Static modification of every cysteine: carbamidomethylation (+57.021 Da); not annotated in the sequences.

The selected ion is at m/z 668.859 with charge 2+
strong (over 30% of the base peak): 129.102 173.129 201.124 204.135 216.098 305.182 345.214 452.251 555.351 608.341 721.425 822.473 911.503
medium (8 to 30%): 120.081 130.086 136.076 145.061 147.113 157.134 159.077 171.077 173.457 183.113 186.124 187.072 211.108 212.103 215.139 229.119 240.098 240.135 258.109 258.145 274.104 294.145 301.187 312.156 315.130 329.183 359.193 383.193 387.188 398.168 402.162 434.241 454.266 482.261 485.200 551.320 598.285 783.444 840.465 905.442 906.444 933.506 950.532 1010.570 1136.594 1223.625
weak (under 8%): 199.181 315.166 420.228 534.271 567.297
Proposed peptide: LSGEQTIGVFTGK, 99%
Monoisotopic mass: 1335.7034 Da | Bond coverage: 12 of 12 | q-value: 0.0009 | Protein match: Glutamate dehydrogenase (gluD, D5RE87) | Residues: 165-177 | Taxon: Fusobacterium nucleatum | Neutral mass: 1335.703 Da
Assignments: 147.113 [y_1], 204.135 [y_2], 305.182 [y_3], 452.251 [y_4], 551.320 [y_5], 608.341 [y_6], 721.425 [y_7], 822.473 [y_8], 950.532 [y_9], 1136.594 [y_11], 1223.625 [y_12], 201.124 [b_2], 258.145 [b_3], 387.188 [b_4], 129.102 [y_1-H2O], 130.086 [y_1-NH3], 186.124 [y_2-H2O], 434.241 [y_4-H2O], 933.506 [y_9-NH3], 183.113 [b_2-H2O], 240.135 [b_3-H2O], 598.285 [b_6-H2O], 173.129 [a_2], 359.193 [a_4], 145.061 [internal SG], 159.077 [internal TG], 187.072 [internal GE], 215.139 [internal TI], 240.098 [internal EQ-H2O], 258.109 [internal EQ], 274.104 [internal SGE], 315.130 [internal GEQ], 402.162 [internal SGEQ], 120.081 [F immonium]

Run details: Source organism: Fusobacterium nucleatum subsp. nucleatum ATCC 23726. Conditions of this sample: strain: ATCC 23726; material: cells; genome: NZ_CP028109.1. Digestion: trypsin. The peptide ions were fragmented by HCD; the mass spectrometer was Orbitrap Fusion.